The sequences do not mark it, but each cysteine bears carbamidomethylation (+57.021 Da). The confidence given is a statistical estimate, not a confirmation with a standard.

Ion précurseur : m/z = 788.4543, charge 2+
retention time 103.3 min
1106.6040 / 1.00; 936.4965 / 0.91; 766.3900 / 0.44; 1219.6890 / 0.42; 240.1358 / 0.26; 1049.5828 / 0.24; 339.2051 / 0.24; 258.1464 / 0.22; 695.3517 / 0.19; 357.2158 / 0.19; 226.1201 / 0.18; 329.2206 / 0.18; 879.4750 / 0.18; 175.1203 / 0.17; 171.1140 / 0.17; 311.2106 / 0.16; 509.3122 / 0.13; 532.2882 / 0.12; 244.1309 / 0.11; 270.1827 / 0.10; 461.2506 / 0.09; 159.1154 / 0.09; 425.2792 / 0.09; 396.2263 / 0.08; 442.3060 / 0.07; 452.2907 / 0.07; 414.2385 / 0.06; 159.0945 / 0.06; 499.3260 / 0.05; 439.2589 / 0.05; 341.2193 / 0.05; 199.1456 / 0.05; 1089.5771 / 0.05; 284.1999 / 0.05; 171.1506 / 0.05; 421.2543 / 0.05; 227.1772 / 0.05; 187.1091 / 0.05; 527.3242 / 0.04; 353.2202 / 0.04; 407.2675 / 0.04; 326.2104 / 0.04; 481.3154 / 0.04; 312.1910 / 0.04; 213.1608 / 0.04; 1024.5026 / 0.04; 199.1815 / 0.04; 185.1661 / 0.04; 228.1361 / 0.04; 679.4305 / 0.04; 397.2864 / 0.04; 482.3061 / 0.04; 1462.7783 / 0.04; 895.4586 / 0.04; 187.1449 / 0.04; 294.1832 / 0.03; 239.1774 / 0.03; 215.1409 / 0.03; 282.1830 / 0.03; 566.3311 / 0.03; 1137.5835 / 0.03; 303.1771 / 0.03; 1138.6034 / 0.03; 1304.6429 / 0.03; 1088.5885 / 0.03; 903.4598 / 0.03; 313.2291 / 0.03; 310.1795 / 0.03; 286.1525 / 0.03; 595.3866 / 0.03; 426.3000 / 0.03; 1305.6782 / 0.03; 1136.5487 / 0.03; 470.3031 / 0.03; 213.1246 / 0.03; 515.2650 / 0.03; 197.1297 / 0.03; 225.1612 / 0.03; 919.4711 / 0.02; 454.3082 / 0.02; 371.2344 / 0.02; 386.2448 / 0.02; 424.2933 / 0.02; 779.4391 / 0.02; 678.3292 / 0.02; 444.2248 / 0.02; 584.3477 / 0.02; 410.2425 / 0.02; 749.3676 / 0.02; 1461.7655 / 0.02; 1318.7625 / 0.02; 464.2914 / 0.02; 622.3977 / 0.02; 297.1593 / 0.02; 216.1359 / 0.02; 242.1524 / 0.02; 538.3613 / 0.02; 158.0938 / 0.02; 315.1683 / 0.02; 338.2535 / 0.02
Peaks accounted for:
- 175.1203: y1
- 303.1771: y2
- 461.2506: y4
- 532.2882: y5
- 695.3517: y6
- 766.3900: y7
- 879.4750: y8
- 936.4965: y9
- 1049.5828: y10
- 1106.6040: y11
- 1219.6890: y12
- 1318.7625: y13
- 171.1140: b2
- 258.1464: b3
- 357.2158: b4
- 470.3031: b5
- 527.3242: b6
- 158.0938: y1-NH3
- 286.1525: y2-NH3
- 444.2248: y4-NH3
- 515.2650: y5-NH3
- 678.3292: y6-NH3
- 749.3676: y7-NH3
- 919.4711: y9-NH3
- 1088.5885: y11-H2O
- 1089.5771: y11-NH3
- 240.1358: b3-H2O
- 339.2051: b4-H2O
- 452.2907: b5-H2O
- 509.3122: b6-H2O
- 622.3977: b7-H2O
- 329.2206: a4
- 442.3060: a5
- 499.3260: a6
- 159.1154: int. SV-CO
- 185.1661: int. VL-CO
- 187.1091: int. SV
- 213.1608: int. VL
- 226.1201: int. GSV-H2O
- 228.1361: int. GLG
- 242.1524: int. GIA
- 244.1309: int. GSV
- 270.1827: int. VLG
- 284.1999: int. LGL
- 341.2193: int. LGLG
Proposed sequence: IGSVLGLGIAYAGTQR (99%)
Formula: C70H118N20O21
Theoretical neutral mass: 1574.8780 Da
Cleavages seen: 13 of 15
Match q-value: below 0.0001
Protein's organism: Bombyx mori
Measured neutral mass: 1574.894 Da

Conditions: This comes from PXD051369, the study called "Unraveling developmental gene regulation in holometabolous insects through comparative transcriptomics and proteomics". Organism(s): Bombyx mori. The sample: material: whole animal; time: egg, freshly laid (white); stage: egg. Peptides were produced with trypsin as the protease. MS2 spectra: HCD, acquired on Orbitrap Exploris 480.